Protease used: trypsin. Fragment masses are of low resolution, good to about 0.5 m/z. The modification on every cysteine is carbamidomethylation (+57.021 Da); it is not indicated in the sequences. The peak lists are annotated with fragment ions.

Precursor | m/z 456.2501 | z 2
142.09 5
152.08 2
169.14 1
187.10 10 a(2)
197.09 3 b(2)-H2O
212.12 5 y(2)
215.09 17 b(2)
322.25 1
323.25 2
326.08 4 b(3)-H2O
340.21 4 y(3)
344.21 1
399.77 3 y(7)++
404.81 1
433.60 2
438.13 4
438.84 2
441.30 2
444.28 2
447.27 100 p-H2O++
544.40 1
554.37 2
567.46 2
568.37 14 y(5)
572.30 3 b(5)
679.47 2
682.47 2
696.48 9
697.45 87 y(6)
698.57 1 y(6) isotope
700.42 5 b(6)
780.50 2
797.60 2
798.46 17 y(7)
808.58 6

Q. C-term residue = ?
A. Lysine [K].

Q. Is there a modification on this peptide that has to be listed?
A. Yes. Mods: a heavy SILAC label on K8.

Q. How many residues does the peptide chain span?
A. It contains 8 residues.

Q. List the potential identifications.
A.
1. LTEDIQGK[+8.0142] (very high)

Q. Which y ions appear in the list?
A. y2, y3, y5, y6 and y7.

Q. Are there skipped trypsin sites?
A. Missed cleavages: none.

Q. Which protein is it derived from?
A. UPF0478 protein SAV1739 (SAV1739, Q99TC5), residues 65 to 72.